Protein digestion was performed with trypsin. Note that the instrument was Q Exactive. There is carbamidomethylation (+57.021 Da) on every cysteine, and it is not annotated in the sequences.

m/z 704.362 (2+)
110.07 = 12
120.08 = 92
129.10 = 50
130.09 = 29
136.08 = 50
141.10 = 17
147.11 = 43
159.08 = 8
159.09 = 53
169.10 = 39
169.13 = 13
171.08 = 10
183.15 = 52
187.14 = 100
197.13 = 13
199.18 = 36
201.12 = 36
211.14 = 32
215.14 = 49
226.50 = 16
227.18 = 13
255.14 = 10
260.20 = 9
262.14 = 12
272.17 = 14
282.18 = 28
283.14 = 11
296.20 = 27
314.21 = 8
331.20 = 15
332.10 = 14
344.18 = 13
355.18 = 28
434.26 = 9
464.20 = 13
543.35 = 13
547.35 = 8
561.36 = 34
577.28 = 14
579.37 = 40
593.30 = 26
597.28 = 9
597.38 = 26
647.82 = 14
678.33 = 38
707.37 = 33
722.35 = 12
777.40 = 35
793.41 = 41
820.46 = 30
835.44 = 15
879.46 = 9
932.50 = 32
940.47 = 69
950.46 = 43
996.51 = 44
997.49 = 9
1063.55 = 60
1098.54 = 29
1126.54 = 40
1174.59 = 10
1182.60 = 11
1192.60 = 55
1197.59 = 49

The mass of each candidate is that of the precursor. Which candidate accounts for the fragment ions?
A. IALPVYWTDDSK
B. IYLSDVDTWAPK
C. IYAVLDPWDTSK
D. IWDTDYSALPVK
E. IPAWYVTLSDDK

The answer is E. Matched b and y ions stand at 4 for A, 2 for B, 3 for C, 2 for D and 12 for E.

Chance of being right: 99%
Fragment ions: [(129.10, "y1-18"), (130.09, "y1-17"), (136.08, "imm Y"), (147.11, "y1"), (159.09, "imm W"), (183.15, "a2"), (211.14, "b2"), (262.14, "y2"), (282.18, "b3"), (296.20, "internal-VTL-18"), (314.21, "internal-VTL"), (355.18, "internal-PAW"), (464.20, "y4"), (577.28, "y5"), (647.82, "y11^2"), (678.33, "y6"), (777.40, "y7"), (940.47, "y8"), (1126.54, "y9"), (1197.59, "y10")]